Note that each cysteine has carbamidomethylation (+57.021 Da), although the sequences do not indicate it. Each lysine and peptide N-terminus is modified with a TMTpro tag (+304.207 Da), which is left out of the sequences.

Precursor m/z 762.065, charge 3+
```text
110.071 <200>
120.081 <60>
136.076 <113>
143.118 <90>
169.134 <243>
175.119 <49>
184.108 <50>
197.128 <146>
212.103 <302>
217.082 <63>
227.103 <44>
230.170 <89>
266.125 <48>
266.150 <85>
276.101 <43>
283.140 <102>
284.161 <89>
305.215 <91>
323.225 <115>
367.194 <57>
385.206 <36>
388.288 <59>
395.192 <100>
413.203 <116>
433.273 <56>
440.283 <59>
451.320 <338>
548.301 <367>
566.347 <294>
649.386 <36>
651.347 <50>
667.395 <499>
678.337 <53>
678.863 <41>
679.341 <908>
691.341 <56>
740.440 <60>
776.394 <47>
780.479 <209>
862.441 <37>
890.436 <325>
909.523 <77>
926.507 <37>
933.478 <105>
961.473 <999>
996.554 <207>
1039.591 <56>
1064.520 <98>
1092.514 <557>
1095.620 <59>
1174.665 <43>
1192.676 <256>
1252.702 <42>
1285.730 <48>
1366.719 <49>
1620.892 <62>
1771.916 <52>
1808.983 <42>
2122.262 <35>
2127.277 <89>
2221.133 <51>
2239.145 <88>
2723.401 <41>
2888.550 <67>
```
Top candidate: QDMPNAMPVSELTDK 0.99
Mods: only the fixed ones | Chemical formula: C85[13C]14H164N20[15N]4O32S2 | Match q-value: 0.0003 | Species: Rattus norvegicus | Neutral mass: 2283.173 Da
Annotated peaks:
```text
110.071 <200> = n/a
120.081 <60> = n/a
136.076 <113> = n/a
143.118 <90> = n/a
169.134 <243> = PV-CO internal
175.119 <49> = n/a
184.108 <50> = PN-CO internal
197.128 <146> = PV internal
212.103 <302> = PN internal
217.082 <63> = SE internal
227.103 <44> = n/a
230.170 <89> = n/a
266.125 <48> = n/a
266.150 <85> = PVS-H2O internal
276.101 <43> = n/a
283.140 <102> = PNA internal
284.161 <89> = PVS internal
305.215 <91> = tag ion
323.225 <115> = n/a
367.194 <57> = n/a
385.206 <36> = n/a
388.288 <59> = n/a
395.192 <100> = n/a
413.203 <116> = PVSE internal
433.273 <56> = b1
440.283 <59> = n/a
451.320 <338> = y1
548.301 <367> = b2
566.347 <294> = y2
649.386 <36> = y3-H2O
651.347 <50> = a3
667.395 <499> = y3
678.337 <53> = n/a
678.863 <41> = n/a
679.341 <908> = b3
691.341 <56> = n/a
740.440 <60> = n/a
776.394 <47> = b4
780.479 <209> = y4
862.441 <37> = a5
890.436 <325> = b5
909.523 <77> = y5
926.507 <37> = n/a
933.478 <105> = a6
961.473 <999> = b6
996.554 <207> = y6
1039.591 <56> = n/a
1064.520 <98> = a7
1092.514 <557> = b7
1095.620 <59> = y7
1174.665 <43> = y8-H2O
1192.676 <256> = y8
1252.702 <42> = n/a
1285.730 <48> = n/a
1366.719 <49> = n/a
1620.892 <62> = n/a
1771.916 <52> = n/a
1808.983 <42> = n/a
2122.262 <35> = n/a
2127.277 <89> = n/a
2221.133 <51> = n/a
2239.145 <88> = n/a
2723.401 <41> = n/a
2888.550 <67> = n/a
```

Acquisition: The biological source of the sample is Rattus norvegicus. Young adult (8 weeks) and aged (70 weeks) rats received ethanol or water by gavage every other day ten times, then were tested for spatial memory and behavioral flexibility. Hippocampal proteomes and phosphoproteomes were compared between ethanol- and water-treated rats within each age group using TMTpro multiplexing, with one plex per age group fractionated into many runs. The sample: material: hippocampus; time: young adult (8 weeks old at start); tmt mix: ethanol gavage and water gavage rats; fraction: 21. Enzyme used for proteolysis: trypsin. The experiment used Q Exactive HF as its mass spectrometer.